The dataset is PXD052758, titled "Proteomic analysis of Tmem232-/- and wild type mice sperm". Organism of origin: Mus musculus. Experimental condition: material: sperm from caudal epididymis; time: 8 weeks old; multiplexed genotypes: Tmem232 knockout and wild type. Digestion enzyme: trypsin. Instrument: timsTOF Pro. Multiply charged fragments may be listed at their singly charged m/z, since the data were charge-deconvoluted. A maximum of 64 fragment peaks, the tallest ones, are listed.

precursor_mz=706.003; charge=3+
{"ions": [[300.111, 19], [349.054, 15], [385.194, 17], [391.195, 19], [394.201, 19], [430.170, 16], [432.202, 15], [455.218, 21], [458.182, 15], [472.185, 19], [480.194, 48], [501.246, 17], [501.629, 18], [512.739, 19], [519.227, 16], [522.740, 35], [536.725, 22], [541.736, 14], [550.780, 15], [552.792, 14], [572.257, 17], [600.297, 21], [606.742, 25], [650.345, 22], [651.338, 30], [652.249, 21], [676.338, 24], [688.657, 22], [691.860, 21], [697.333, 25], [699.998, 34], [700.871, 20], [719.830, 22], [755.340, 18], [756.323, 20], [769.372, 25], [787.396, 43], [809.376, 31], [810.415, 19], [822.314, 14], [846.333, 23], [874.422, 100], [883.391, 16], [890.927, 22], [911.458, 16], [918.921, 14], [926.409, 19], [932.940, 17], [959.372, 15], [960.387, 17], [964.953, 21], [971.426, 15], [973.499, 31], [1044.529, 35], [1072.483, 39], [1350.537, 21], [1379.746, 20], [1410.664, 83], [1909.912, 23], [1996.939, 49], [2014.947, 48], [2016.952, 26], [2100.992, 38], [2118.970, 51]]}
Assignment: TSEFDHQNLAVSHSLESSK [0.90]
Modifications: none
Bonds covered: 8 of 18
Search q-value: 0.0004
Source protein: Spermatogenesis associated 31 subfamily D, member 1C (Spata31d1c, E9QAF1)
Position in protein: 355-373
Fragment matches: 385.194 is y7-H2O²⁺; 394.201 is y7²⁺; 432.202 is y4-H2O; 480.194 is b8²⁺; 572.257 is b10²⁺; 600.297 is y16³⁺; 650.345 is y6; 691.860 is y13-NH3²⁺; 699.998 is precursor-H2O³⁺; 769.372 is y7-H2O; 787.396 is y7; 874.422 is y8; 890.927 is y16-H2O²⁺; 932.940 is b17-H2O²⁺; 959.372 is b8; 973.499 is y9; 1044.529 is y10; 1072.483 is b9; 1909.912 is y17-H2O; 1996.939 is y18-H2O; 2014.947 is y18